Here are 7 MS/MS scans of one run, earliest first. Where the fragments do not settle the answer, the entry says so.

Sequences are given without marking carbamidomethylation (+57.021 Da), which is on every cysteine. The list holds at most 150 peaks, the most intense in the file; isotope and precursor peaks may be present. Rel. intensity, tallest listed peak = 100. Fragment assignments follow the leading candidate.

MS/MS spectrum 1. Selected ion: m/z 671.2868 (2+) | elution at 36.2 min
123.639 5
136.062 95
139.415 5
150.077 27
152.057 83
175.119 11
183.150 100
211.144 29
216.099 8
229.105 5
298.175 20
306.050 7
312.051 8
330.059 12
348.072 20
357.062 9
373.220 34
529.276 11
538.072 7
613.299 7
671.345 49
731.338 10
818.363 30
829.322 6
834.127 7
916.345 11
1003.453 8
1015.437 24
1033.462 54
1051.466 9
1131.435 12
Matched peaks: 175.119 y(1), 373.220 y(3), 916.345 y(8), 1131.435 y(10), 211.144 b(2), 298.175 b(3), 529.276 y(5)-H3PO4, 731.338 y(7)-H3PO4, 818.363 y(8)-H3PO4, 1033.462 y(10)-H3PO4, 183.150 a(2), 216.099 int. SQ
Ranked matches:
1. PLSQSSDSS(ph)PTR [moderate]
2. PLSQSSDS(ph)SPTR [very weak]
Localization is not certain.

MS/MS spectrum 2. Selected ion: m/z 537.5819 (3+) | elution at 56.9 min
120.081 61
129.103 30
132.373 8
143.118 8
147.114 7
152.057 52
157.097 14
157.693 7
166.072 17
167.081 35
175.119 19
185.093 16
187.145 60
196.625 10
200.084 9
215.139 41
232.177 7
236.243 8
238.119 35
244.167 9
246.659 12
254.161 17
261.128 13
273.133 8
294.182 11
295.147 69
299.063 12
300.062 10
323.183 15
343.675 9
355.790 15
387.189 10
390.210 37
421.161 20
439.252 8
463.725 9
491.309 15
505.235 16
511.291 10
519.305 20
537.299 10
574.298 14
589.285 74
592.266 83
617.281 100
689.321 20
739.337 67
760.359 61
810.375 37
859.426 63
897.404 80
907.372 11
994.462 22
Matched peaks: 175.119 y(1), 390.210 y(3), 505.235 y(4), 592.266 y(5), 739.337 y(6), 810.375 y(7), 897.404 y(8), 994.462 y(9), 254.161 b(2), 421.161 b(3), 617.281 b(5), 323.183 b(3)-H3PO4, 519.305 b(5)-H3PO4, 589.285 a(5), 157.097 int. PS-CO, 167.081 int. PS-H2O, 185.093 int. PS, 294.182 int. PVP, 120.081 Imm-F
Ranked matches:
1. PRS(ph)PVPSAFSDQSR [very strong]
Molecular formula: C65H104N21O25P

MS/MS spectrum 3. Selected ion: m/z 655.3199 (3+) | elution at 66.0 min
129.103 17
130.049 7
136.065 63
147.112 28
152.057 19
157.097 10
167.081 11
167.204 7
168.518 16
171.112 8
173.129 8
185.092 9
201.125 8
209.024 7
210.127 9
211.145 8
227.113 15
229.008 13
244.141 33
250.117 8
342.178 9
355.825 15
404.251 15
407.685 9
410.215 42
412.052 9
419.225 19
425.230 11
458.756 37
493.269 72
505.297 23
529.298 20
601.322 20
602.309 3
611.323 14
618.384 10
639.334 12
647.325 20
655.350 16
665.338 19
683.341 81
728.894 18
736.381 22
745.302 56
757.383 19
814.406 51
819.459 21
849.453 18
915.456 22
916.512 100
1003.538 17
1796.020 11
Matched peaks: 147.112 y(1), 404.251 y(4), 505.297 y(5), 618.384 y(6), 819.459 y(8), 916.512 y(9), 458.756 y(9)++, 1003.538 y(10), 601.322 y(12)++, 728.894 y(15)++, 244.141 b(2), 129.103 y(1)-H2O, 493.269 y(10)-H2O++, 227.113 b(2)-NH3, 410.215 b(4)-H3PO4, 665.338 b(7)-H3PO4, 745.302 b(7)-H2O, 157.097 int. SP-CO, 167.081 int. SP-H2O, 171.112 int. GL, 185.092 int. SP
Ranked matches:
1. SRPS(ph)PGTPTSPSNLTSGLK [strong]
2. SRPSPGTPTS(ph)PSNLTSGLK [very weak]
Localization is not certain.
Molecular formula: C79H135N24O32P

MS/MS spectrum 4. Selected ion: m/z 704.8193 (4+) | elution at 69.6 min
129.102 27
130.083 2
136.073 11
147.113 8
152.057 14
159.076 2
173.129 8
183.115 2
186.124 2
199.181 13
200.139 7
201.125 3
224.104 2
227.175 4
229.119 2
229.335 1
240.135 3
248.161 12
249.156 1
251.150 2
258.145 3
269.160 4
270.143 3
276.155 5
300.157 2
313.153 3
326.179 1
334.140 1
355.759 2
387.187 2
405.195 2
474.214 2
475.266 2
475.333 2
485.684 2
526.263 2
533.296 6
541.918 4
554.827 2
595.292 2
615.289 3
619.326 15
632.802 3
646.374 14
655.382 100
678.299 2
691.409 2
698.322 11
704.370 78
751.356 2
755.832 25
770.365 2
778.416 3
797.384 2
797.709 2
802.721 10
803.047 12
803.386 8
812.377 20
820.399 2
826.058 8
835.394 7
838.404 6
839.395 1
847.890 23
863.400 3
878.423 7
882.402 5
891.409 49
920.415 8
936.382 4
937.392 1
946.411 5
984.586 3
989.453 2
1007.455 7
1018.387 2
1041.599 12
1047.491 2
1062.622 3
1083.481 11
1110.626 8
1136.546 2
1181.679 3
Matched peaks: 147.113 y(1), 276.155 y(2), 812.377 y(12)++, 541.918 y(12)+++, 920.415 y(14)++, 186.124 b(2), 129.102 y(1)-H2O, 258.145 y(2)-H2O, 770.365 y(6)-NH3, 678.299 y(10)-H2O++, 269.160 b(3)-H2O, 270.143 b(3)-NH3, 1047.491 b(11)-NH3, 136.073 Imm-Y
Ranked matches:
1. GKTVGFGTNN(deam)SEHIT(ph)YLEHNPYEK [very weak]
2. GKTVGFGTN(deam)NSEHIT(ph)YLEHNPYEK [very weak]
3. GKTVGFGTNNSEHITY(ph)LEHNPYEK isolated at M+1 [very weak]

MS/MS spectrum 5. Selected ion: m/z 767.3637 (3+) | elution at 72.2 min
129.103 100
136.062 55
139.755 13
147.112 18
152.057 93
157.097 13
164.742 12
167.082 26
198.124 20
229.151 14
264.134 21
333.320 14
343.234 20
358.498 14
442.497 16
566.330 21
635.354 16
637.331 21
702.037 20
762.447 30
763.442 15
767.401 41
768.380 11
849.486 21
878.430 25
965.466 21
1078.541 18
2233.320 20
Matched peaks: 147.112 y(1), 343.234 y(3), 878.430 y(8), 965.466 y(9), 1078.541 y(10), 129.103 y(1)-H2O, 229.151 y(2)-NH3, 198.124 b(2)-H3PO4, 635.354 b(7)-H3PO4, 566.330 int. PSGPVK
Ranked matches:
1. KS(ph)PSGPVKS(ph)PPLSPVGTT(ph)PVK [weak]
2. KS(ph)PSGPVKS(ph)PPLSPVGT(ph)TPVK [very weak]
3. KS(ph)PSGPVKSPPLS(ph)PVGTT(ph)PVK [very weak]
Localization is not certain.

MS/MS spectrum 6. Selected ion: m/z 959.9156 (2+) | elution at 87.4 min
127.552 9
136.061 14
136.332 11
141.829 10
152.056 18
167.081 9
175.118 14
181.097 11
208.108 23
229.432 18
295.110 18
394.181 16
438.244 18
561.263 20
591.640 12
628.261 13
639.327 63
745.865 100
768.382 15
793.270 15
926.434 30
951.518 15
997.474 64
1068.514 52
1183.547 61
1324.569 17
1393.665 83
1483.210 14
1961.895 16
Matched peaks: 175.118 y(1), 639.327 y(5), 768.382 y(6), 926.434 y(8), 997.474 y(9), 1068.514 y(10), 1183.547 y(11), 1393.665 y(13), 745.865 y(14)++
Ranked matches:
1. SSSS(ph)PPIDAASAEPYGFR [weak]
2. S(ph)SSSPPIDAASAEPYGFR [very weak]
3. SS(ph)SSPPIDAASAEPYGFR [very weak]
4. SSS(ph)SPPIDAASAEPYGFR [very weak]
Localization is not certain.

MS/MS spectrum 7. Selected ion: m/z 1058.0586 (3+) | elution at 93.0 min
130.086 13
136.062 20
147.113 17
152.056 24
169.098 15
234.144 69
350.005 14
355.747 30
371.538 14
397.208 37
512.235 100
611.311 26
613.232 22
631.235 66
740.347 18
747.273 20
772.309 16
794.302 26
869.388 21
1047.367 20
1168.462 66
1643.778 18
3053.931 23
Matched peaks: 147.113 y(1), 234.144 y(2), 397.208 y(3), 512.235 y(4), 740.347 y(6), 869.388 y(7), 130.086 y(1)-NH3, 1168.462 y(10)-H3PO4, 169.098 int. PA, 631.235 int. PATMDD
Ranked matches:
1. SNSYAECYPATMDDMAVDS(ph)DEEVDYSK [strong]
Molecular formula: C127H187N30O57PS3

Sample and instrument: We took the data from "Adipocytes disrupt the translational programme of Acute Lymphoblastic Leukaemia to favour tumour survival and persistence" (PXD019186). The sample was obtained from Homo sapiens. Recorded for this sample: strain: Nalm-6; material: leukaemia cells isolated from co-culture; health: acute lymphoblastic leukaemia; medium: RPMI 1640 with 10% FBS; extract: phosphopeptides (TiO2 enrichment). Proteins were subjected to digestion with trypsin. The instrument was Q Exactive.